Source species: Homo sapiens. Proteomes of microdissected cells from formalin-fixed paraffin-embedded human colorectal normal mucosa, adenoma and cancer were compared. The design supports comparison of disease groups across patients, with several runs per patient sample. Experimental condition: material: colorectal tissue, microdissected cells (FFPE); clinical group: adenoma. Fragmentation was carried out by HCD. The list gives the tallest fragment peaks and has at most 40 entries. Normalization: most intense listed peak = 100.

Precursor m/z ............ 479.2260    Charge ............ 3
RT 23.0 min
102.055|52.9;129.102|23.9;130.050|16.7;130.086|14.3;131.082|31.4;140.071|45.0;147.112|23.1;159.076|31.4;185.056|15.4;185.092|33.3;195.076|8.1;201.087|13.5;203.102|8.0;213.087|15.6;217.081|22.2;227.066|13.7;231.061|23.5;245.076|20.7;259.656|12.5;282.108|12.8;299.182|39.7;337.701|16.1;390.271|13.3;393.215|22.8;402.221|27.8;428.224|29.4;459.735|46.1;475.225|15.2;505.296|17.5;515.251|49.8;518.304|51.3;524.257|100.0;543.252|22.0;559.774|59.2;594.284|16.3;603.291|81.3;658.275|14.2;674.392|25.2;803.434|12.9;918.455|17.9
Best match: ETSAEDEGVSQRK
ID confidence: 99%
Other possibilities: nothing close
Chemical formula: C56H94N18O26 | Mass error: -1.7 ppm | Share of listed intensity explained: 73% | Cleavages seen: 8 of 12 | Protein: Chloride intracellular channel protein 1 (CLIC1, O00299) | Position in protein: 154-166 | Species: Homo sapiens
Assigned peaks:
ion	m/z
y9++	524.257
y11++	603.291
y10++	559.774
a1	102.055
y4	518.304
y9-H2O++	515.251
y8++	459.735
int(SA)	159.076
int(SA-CO)	131.082
y7++	402.221
y6	674.392
y1-H2O	129.102
y1	147.112
y7-H2O++	393.215
int(ED-CO)	217.081
int(ED)	245.076
y8	918.455
y11-H2O++	594.284
y6++	337.701
b2-H2O	213.087
y1-NH3	130.086
int(ED-H2O)	227.066
int(AE)	201.087
y7	803.434
y4++	259.656
a2	203.102